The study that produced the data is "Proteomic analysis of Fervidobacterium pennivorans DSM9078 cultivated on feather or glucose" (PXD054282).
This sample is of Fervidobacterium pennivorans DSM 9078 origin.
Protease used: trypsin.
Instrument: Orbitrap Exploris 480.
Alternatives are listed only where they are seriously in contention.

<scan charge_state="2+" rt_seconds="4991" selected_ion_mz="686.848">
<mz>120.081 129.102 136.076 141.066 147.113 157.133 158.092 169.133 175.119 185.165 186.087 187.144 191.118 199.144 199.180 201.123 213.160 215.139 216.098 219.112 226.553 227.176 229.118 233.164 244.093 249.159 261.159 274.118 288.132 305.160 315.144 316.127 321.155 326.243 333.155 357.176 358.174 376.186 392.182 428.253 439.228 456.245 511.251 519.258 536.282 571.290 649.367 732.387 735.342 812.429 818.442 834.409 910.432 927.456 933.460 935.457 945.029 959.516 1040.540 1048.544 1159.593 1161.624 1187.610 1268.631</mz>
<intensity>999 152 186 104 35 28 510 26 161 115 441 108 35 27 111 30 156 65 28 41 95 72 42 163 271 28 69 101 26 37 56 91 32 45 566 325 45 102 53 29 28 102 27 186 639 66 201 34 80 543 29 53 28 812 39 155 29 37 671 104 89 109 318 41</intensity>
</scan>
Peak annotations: y1 +R (175.119), y3 +TY (439.228), y4 +P (536.282), y5 +I (649.367), y6 +Y (812.429), y7 +D (927.456), y8 +L (1040.540), y9 +F (1187.610), b2 +NA (186.087), b3 +F (333.155), y2-NH3 (321.155), y4-NH3 (519.258), y7-NH3 (910.432), b3-H2O (315.144), b3-NH3 (316.127), a2 (158.092), a3 (305.160), AF-CO internal (191.118), LD-CO internal (201.123), AF internal (219.112), LD internal (229.118), FL-CO internal (233.164), FL internal (261.159), FLD internal (376.186), LDY internal (392.182), immonium F (120.081), immonium Y (136.076)
Peptide call: NAFLDYIPTYR, probability 99%
Mods: none
Formula: C65H93N15O18
Matched intensity: 70%
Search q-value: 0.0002
Protein match: DUF218 domain-containing protein (Ferpe_1901, H9UEK7)
Protein's organism: Fervidobacterium pennivorans
Observed mass: 1371.681 Da
Residues whose order the peaks leave open: N1-A2, T9-Y10